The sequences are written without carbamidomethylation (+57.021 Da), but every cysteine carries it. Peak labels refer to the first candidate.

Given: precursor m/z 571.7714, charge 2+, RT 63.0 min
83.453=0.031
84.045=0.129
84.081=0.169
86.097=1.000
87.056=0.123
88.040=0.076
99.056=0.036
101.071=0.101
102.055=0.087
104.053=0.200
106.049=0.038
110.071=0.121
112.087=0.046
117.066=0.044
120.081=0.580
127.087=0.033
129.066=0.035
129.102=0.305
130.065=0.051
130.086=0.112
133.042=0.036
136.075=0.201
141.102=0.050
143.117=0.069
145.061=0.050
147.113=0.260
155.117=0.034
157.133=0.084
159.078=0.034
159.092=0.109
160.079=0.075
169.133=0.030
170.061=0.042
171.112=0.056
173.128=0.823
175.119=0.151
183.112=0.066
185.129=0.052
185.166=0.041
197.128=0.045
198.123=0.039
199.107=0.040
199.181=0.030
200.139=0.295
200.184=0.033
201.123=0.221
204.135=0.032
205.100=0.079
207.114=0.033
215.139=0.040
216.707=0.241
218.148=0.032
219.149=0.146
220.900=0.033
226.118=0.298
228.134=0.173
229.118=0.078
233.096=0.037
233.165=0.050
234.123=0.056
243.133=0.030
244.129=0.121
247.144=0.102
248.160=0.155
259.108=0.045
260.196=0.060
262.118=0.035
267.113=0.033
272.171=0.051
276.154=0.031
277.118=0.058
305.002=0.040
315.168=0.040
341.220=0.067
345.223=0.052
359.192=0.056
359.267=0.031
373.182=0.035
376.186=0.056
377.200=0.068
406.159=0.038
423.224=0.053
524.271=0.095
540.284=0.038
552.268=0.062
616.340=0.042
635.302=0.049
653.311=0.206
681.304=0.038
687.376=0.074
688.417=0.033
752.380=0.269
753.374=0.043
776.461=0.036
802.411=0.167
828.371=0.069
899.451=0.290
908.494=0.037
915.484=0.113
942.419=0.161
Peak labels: 147.113 y1; 276.154 y2; 423.224 y3; 552.268 y4; 681.304 y5; 828.371 y6; 942.419 y7; 201.123 b2; 315.168 b3; 129.102 y1-H2O; 130.086 y1-NH3; 183.112 b2-H2O; 173.128 a2; 406.159 int(FEE); 84.045 E-H2O immonium; 84.081 K-NH3 immonium; 86.097 L/I immonium; 87.056 N immonium; 102.055 E immonium; 120.081 F immonium
Sequence: SLNFEEFEK
Confidence in the match: 0.99
Other possibilities: none
Mods: none | Molecular formula: C52H75N11O18 | Monoisotopic mass: 1141.5292 Da | Error: -0.8 ppm | Intensity explained: 41% | Bond coverage: 7 of 8 | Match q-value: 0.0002 | Measured neutral mass: 1141.528 Da | Stretches of unproven order: S1-L2
Probably co-isolated: GSVFVEFETK/2 at m/z 571.79, with 145.061 b2; 244.129 b3; 248.160 y2; 377.200 y3; 524.271 y4; 653.311 y5; 752.380 y6; 899.451 y7

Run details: Digestion was done with trypsin. Fragmentation by HCD; spectra measured on Q Exactive HF-X.